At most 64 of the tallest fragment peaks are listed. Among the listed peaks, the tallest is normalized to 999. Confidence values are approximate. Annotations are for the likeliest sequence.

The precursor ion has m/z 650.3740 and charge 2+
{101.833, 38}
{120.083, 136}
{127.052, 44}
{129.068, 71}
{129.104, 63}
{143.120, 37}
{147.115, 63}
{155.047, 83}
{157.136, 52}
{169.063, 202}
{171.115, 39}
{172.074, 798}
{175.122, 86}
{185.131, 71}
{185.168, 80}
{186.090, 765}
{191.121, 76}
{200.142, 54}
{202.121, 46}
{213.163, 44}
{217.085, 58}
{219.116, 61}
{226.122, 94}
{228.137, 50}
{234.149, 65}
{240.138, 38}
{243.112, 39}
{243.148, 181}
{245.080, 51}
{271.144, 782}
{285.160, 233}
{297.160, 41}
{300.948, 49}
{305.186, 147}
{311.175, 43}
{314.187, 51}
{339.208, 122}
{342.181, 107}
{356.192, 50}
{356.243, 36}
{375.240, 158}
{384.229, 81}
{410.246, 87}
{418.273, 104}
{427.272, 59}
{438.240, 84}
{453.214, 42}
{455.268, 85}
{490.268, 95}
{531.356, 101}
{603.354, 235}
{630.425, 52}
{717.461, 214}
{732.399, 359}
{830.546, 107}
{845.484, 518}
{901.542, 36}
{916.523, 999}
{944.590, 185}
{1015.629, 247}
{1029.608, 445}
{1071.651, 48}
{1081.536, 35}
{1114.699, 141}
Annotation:
175.122	y1
375.240	y3
490.268	y4
603.354	y5
732.399	y6
845.484	y7
916.523	y8
1029.608	y9
172.074	b2
271.144	b3
384.229	b4
455.268	b5
155.047	b2-17
438.240	b5-17
243.148	a3
427.272	a5
157.136	internal-IA-28
185.131	internal-IA
185.168	internal-VI-28
213.163	internal-VI
217.085	internal-DT
Best hit: GNVIALEIDTVR [high]
Modified residues: none | Molecular formula: C56H98N16O19 | Error: +10.8 ppm | Matched intensity: 55% | Precursor neutral mass: 1298.733 Da | Order taken from the database: G1-N2, T10-V11
Likely also present: GQVANLSVLIASK, 2+, precursor 650.39. Ions: y1 147.115, b2 186.090, y2 234.149, b3 285.160, y3 305.186, y4 418.273, y5 531.356, y6 630.425, y7 717.461, y8 830.546, y9 944.590, y10 1015.629, y11 1114.699

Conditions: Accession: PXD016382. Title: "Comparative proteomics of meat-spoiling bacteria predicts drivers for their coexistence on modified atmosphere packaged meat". Experimental condition: material: bacterial cells; medium: meat simulation medium; time: exponential growth phase. Proteins were subjected to digestion with trypsin. Spectra were acquired by HCD fragmentation; the instrument was Q Exactive HF-X.